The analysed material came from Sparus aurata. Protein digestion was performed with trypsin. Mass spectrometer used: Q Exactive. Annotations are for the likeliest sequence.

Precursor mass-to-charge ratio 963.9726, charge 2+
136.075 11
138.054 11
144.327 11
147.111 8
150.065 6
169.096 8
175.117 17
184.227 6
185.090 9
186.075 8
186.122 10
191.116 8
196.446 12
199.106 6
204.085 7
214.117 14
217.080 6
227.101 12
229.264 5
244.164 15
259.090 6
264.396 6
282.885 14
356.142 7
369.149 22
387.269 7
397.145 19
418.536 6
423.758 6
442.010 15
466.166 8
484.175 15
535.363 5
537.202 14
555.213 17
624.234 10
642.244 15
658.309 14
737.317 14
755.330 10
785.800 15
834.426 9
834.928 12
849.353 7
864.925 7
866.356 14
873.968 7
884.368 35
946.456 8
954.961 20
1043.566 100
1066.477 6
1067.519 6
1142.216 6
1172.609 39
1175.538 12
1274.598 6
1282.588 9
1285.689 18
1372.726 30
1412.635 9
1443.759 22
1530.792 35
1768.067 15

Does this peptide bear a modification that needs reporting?
No, nothing to report.

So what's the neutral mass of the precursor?
1925.931 Da = 2 × (m/z − 1.00728).

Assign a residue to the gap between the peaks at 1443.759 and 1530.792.
With a residue mass of 87.032, serine (S) matches the gap of 87.033.

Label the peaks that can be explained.
m/z 175.117: y1 +R
m/z 387.269: y3 +LV
m/z 1043.566: y9
m/z 1172.609: y10 +E
m/z 1285.689: y11 +L
m/z 1372.726: y12 +S
m/z 1443.759: y13 +A
m/z 1530.792: y14 +S
m/z 834.426: y15^2 +H
m/z 397.145: b4
m/z 484.175: b5 +S
m/z 555.213: b6 +A
m/z 642.244: b7 +S
m/z 755.330: b8 +L
m/z 884.368: b9 +E
m/z 466.166: b5-18
m/z 537.202: b6-18
m/z 624.234: b7-18
m/z 737.317: b8-18
m/z 866.356: b9-18
m/z 369.149: a4
m/z 954.961: prec-18^2
m/z 185.090: internal PS
m/z 199.106: internal EP-28
m/z 217.080: internal SE
m/z 227.101: internal EP
m/z 834.928: y15^2+i

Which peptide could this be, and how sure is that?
{"GSDHSASLEPSELTELVR": 0.99}

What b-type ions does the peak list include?
b4, b5, b6, b7, b8 and b9.

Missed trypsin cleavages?
None.

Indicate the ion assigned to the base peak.
The ion y9 accounts for m/z 1043.566: the last 9 residues (PSELTELVR), charge 1+.

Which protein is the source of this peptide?
N-acetylneuraminate-9-phosphate synthase (NANS, A0A671UX62), residues 247 to 264.